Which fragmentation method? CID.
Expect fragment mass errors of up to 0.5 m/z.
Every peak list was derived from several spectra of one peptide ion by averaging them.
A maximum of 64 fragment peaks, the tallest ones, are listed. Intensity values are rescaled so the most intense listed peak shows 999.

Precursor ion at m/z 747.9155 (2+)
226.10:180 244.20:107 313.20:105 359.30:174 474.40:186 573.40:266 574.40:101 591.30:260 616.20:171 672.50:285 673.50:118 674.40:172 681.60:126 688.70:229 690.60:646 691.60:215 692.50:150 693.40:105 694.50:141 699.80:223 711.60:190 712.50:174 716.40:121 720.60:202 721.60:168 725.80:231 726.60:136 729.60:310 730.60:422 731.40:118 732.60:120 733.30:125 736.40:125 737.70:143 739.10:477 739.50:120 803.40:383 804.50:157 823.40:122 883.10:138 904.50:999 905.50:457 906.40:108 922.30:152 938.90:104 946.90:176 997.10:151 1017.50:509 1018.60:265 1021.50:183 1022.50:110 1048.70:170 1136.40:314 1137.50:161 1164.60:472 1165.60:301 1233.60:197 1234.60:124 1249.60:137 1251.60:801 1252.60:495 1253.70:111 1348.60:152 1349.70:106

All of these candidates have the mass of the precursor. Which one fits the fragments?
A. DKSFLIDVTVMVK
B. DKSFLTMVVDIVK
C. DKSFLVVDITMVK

B
Ion types: b and y; matched: 10 for A, 20 for B and 10 for C.

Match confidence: 0.99
Identified fragments:
  226.10 b2-18
  244.20 b2
  313.20 b3-18
  359.30 y3
  474.40 y4
  573.40 y5
  574.40 y5+i
  591.30 b5
  672.50 y6
  673.50 y6+i
  674.40 b6-18
  690.60 y12(2+)
  739.10 precursor-18(2+)
  803.40 y7
  804.50 y7+i
  823.40 b7
  904.50 y8
  905.50 y8+i
  922.30 b8
  1017.50 y9
  1018.60 y9+i
  1021.50 b9
  1022.50 b9+i
  1136.40 b10
  1137.50 b10+i
  1164.60 y10
  1165.60 y10+i
  1233.60 y11-18
  1234.60 y11-18+i
  1249.60 b11
  1251.60 y11
  1252.60 y11+i
  1348.60 b12
  1349.70 b12+i